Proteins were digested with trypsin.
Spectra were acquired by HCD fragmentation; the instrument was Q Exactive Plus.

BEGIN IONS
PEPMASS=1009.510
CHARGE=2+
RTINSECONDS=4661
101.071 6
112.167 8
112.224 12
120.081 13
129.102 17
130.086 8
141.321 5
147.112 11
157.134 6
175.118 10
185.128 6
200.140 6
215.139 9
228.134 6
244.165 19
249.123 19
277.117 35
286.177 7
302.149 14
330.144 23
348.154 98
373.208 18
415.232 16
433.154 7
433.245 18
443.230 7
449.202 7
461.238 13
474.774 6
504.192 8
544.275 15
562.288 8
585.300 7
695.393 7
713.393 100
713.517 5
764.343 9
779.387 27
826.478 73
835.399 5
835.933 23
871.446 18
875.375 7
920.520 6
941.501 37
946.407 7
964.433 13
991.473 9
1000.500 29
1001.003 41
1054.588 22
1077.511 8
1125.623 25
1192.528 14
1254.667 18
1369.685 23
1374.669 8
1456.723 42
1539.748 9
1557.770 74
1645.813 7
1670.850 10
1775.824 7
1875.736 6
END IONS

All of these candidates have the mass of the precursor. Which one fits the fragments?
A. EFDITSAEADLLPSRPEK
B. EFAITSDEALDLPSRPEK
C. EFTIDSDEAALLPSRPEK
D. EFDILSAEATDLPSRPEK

B = EFAITSDEALDLPSRPEK. Totals of matched b and y ions: 13 for A, 24 for B, 8 for C and 10 for D.

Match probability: 0.99
Fragment matches:
ion	m/z
F immonium	120.081
y1-H2O+	129.102
y1-NH3+	130.086
y1+	147.112
AI-CO internal	157.134
AI internal	185.128
IT internal	215.139
a2+	249.123
b2+	277.117
AIT internal	286.177
b3-H2O+	330.144
b3+	348.154
y3+	373.208
TSDE internal	433.154
a4+	433.245
b4-H2O+	443.230
b4+	461.238
b5-H2O+	544.275
b5+	562.288
y6+	713.393
b7+	764.343
y14++	779.387
y7+	826.478
y15++	835.933
y16++	871.446
b8-H2O+	875.375
y8+	941.501
b9-H2O+	946.407
b9+	964.433
p-H2O++	1000.500
p-NH3++	1001.003
y9+	1054.588
b10+	1077.511
y10+	1125.623
b11+	1192.528
y11+	1254.667
y12+	1369.685
y13+	1456.723
y14-H2O+	1539.748
y14+	1557.770
b15+	1645.813
y15+	1670.850